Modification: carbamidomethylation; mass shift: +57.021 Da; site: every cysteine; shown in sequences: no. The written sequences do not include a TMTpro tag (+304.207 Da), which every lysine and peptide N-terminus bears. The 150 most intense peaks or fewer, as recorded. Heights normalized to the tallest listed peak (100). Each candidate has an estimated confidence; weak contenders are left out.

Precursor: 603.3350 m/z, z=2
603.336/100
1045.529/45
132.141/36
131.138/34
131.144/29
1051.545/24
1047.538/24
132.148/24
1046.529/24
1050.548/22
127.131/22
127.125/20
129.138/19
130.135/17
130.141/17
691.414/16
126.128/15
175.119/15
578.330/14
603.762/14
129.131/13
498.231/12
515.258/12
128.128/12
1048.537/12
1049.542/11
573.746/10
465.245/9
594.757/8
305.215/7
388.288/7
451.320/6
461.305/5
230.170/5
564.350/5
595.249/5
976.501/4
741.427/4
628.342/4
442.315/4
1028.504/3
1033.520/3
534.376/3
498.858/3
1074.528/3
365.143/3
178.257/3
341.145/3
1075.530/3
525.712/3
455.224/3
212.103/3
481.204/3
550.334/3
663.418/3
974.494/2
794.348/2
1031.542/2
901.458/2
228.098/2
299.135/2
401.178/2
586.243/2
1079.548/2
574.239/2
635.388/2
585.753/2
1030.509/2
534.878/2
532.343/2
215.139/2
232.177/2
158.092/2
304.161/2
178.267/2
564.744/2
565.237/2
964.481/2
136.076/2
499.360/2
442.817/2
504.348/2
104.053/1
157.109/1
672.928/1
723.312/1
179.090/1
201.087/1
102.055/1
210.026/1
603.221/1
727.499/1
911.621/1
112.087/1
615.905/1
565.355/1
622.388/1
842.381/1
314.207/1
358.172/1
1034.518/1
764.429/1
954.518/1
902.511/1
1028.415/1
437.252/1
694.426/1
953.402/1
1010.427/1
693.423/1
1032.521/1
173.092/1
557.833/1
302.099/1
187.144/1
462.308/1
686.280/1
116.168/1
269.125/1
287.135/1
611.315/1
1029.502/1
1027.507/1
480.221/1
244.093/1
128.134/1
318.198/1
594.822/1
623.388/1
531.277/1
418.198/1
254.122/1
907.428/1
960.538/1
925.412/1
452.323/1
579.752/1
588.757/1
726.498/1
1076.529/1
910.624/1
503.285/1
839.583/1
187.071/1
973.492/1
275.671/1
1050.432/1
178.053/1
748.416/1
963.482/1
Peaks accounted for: y1 +R = 175.12, y2 +E = 304.16, y4 +PN = 515.26, y5 +I = 628.34, y6 +I = 741.43, b1 +C = 465.25, b2 +I = 578.33, b3 +I = 691.41, b5 +PN = 902.51, y1-H2O = 157.11, y1-NH3 = 158.09, y2-NH3 = 287.14, y3-NH3 = 401.18, y4-NH3 = 498.23, y5-NH3 = 611.32, a1 = 437.25, a2 = 550.33, a3 = 663.42, p-NH3^2 = 594.82, p^2 = 603.34, internal-PNE = 341.15, imm. E = 102.06, imm. R-NH3 = 112.09, intact tag = 305.22, reporter ion = 126.13, reporter ion = 127.13, reporter ion = 127.13, reporter ion = 128.13, reporter ion = 128.13, reporter ion = 129.13, reporter ion = 129.14, reporter ion = 130.14, reporter ion = 130.14, reporter ion = 131.14, reporter ion = 131.14, reporter ion = 132.14, reporter ion = 132.15
Sequences that fit:
1. CIIPNER: 0.95
Mods: only the fixed ones
Formula: C45[13C]7H89N13[15N]2O15S
Bonds covered: 5 of 6
Organism: Mus musculus
Observed mass: 1204.655 Da
Order not shown by the fragments: P4-N5

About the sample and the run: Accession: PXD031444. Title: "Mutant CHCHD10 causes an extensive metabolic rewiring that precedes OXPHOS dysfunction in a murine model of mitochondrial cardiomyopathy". Sample species: Mus musculus. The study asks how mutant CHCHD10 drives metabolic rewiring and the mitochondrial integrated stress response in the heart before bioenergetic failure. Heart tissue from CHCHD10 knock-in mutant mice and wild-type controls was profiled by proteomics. Sample details: material: heart. The protease used was trypsin. Instrument and fragmentation method: Orbitrap Fusion Lumos, HCD.